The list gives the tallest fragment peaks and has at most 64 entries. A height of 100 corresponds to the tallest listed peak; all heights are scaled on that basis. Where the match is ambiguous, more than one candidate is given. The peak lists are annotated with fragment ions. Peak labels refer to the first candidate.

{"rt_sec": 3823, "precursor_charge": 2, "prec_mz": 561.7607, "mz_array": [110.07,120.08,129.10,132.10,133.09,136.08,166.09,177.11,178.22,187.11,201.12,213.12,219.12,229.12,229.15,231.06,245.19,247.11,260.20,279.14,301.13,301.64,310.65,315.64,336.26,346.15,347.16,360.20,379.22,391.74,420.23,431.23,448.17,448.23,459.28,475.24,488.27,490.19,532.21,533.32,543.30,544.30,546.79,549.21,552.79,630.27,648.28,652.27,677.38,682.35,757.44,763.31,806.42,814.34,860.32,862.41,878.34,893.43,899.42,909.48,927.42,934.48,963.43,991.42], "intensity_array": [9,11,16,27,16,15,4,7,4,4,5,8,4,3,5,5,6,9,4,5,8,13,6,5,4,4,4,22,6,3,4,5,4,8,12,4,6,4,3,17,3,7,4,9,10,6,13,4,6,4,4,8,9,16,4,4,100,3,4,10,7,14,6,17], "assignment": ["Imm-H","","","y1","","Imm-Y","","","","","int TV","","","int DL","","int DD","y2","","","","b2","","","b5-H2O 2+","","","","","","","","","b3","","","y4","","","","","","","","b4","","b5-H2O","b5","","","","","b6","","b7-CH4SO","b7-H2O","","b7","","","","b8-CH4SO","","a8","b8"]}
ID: HYM(ox)TVDDLL
ID confidence: 0.99
Molecular formula: C49H75N11O17S
Precursor mass error: +0.5 ppm
Bonds covered: 7 of 8
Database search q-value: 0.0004
Organism: Homo sapiens
Measured neutral mass: 1121.507 Da
Order not shown by the fragments: H1-Y2

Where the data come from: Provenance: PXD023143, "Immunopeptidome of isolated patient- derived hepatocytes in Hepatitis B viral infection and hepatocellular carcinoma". The sample is from Homo sapiens. No protease digestion was performed before the peptides were measured. MS instrument: Orbitrap Fusion Lumos | fragmentation: HCD.